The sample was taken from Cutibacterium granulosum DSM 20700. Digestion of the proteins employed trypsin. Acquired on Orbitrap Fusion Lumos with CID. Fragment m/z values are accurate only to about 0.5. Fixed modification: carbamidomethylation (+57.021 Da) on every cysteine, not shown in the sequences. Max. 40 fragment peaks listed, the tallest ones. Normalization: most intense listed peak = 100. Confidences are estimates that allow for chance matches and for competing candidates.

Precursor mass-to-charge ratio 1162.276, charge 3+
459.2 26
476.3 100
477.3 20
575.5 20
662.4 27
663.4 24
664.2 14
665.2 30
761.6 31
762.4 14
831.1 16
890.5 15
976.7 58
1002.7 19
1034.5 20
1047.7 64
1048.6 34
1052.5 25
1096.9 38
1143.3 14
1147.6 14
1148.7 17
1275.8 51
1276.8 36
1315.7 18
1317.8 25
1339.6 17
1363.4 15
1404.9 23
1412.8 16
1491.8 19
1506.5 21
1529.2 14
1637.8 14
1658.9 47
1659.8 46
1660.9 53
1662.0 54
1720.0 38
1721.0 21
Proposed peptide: LTITMTFDELKPTLDQAYKDIASQVSVPGFR
P(correct): 99%
Share of listed intensity explained: 58%
Bonds covered: 14 of 30
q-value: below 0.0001
Protein match: Trigger factor (tig, U1FFQ4)
Position in protein: 15-45
Protein's organism: Cutibacterium granulosum
Peak annotations: 476.3 = y4; 575.5 = y5; 662.4 = y6; 761.6 = y7; 976.7 = y9; 1047.7 = y10; 1275.8 = y12; 1637.8 = y15; 1096.9 = y20++; 1339.6 = y24++; 1529.2 = y27++; 1052.5 = b9; 1491.8 = b13; 1720.0 = b15; 1034.5 = b9-H2O; 1147.6 = b10-H2O; 477.3 = y4 13C; 762.4 = y7 13C; 1048.6 = y10 13C; 1276.8 = y12 13C; 1721.0 = b15 13C